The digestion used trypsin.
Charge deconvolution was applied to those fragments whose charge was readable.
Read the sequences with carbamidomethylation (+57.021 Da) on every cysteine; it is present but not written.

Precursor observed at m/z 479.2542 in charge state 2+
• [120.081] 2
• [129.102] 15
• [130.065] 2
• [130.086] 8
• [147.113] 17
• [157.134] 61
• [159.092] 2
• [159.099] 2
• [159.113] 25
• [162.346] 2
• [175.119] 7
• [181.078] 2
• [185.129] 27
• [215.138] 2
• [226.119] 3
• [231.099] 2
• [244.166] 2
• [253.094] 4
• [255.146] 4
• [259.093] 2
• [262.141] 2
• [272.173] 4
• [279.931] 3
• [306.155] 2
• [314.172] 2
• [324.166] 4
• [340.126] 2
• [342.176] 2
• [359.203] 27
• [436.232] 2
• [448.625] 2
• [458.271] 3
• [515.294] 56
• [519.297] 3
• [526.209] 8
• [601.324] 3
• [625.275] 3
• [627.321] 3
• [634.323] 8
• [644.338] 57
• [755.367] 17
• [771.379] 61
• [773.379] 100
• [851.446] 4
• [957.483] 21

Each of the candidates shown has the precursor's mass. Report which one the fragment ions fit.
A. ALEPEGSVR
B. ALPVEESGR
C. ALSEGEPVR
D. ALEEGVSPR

D (ALEEGVSPR).

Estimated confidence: 99%
Explained peaks: 157.134 = a2+ | 175.119 = y1+ | 185.129 = b2+ | 231.099 = internal-EE-CO | 255.146 = y2-NH3+ | 259.093 = internal-EE | 272.173 = y2+ | 314.172 = b3+ | 342.176 = y3-NH3+ | 359.203 = y3+ | 458.271 = y4+ | 515.294 = y5+ | 644.338 = y6+ | 755.367 = y7-H2O+ | 773.379 = y7+